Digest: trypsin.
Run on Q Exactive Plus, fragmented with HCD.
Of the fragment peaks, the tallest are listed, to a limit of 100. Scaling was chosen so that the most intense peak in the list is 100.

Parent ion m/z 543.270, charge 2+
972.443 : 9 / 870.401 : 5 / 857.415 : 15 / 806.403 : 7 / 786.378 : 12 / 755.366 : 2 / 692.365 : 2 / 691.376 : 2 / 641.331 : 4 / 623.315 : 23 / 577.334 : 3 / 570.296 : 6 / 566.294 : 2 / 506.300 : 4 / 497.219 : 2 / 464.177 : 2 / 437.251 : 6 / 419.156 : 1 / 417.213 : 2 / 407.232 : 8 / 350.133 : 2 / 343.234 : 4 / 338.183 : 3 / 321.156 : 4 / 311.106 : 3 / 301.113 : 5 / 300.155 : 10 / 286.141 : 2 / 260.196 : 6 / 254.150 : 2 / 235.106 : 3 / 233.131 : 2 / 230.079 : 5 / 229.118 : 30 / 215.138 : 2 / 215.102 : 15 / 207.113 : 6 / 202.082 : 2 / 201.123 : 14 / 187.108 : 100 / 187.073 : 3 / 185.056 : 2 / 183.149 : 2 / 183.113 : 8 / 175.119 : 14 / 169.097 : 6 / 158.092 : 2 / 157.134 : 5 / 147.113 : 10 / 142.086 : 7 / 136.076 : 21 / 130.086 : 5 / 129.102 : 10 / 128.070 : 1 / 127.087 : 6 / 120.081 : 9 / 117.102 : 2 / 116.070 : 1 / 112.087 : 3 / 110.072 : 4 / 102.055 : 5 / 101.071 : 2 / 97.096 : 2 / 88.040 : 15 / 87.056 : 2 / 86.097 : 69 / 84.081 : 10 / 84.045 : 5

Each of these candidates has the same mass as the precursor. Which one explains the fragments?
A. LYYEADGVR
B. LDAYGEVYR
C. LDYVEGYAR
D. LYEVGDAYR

Chosen: B (LDAYGEVYR). Matched b and y fragment ions: 2 for A, 10 for B, 4 for C and 3 for D.

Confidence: confident
Identified fragments: 86.097 = imm(L/I) | 229.118 = b2 | 623.315 = y5 | 136.076 = imm(Y) | 88.040 = imm(D) | 857.415 = y7 | 201.123 = a2 | 175.119 = y1 | 786.378 = y6 | 300.155 = b3 | 972.443 = y8 | 207.113 = int. AY-CO | 437.251 = y3 | 84.045 = imm(E-H2O) | 102.055 = imm(E) | 321.156 = y2-NH3 | 187.073 = int. DA | 112.087 = imm(R-NH3) | 235.106 = int. AY | 338.183 = y2 | 286.141 = int. GEV | 158.092 = y1-NH3 | 566.294 = y4 | 350.133 = int. DAY
Looks chimeric with: DVDNAYM[Oxidation]IK [z=2] - 147.113 = y1 | 215.102 = b2 | 260.196 = y2 | 407.232 = y3 | 570.296 = y4 | 641.331 = y5 | 870.401 = y7